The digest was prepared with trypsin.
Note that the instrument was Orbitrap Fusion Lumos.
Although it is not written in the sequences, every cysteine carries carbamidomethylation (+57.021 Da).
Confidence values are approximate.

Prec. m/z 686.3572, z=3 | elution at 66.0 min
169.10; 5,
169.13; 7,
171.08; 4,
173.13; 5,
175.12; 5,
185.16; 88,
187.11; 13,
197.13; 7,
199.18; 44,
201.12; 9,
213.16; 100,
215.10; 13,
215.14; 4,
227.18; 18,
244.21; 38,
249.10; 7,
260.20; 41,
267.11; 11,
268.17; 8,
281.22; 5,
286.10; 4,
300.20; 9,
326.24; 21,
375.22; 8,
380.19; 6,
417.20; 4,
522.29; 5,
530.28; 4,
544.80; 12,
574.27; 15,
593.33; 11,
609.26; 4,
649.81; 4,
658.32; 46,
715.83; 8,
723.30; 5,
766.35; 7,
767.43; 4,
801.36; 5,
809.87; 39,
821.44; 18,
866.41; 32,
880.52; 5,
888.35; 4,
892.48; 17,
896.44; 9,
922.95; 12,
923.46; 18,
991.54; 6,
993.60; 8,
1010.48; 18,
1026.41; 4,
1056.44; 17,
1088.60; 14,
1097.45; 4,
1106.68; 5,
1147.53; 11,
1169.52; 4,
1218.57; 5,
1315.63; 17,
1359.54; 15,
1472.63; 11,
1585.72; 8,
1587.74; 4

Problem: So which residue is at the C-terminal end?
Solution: K, that is, lysine.

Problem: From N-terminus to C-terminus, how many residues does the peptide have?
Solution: The peptide is 19 residues long.

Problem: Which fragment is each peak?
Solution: y2 +IK 260.20; y3 +D 375.22; y4 +F 522.29; y5 +A 593.33; y8 +TSD 896.44; y9 +N 1010.48; y10 +H 1147.53; y10(2+) 574.27; y11 +A 1218.57; y12 +P 1315.63; y12(2+) 658.32; y13(2+) +D 715.83; y14(2+) +T 766.35; y15(2+) +S 809.87; y16(2+) +I 866.41; y17(2+) +I 922.95; b2 +VL 213.16; b3 +I 326.24; y15-NH3(2+) 801.36; a2 185.16; int. PA 169.10; int. IS-CO 173.13; int. LI-CO 199.18; int. IS 201.12; int. LI 227.18; int. ISTD 417.20; y17(2+) 13C 923.46

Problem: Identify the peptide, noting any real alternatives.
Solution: VLIISTDPAHNTSDAFDIK
Estimated confidence: 99%

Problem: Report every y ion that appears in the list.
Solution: y2, y3, y4, y5, y8, y9, y10, y11, y12, y13, y14, y15, y16 and y17.

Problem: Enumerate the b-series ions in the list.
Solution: b2 and b3.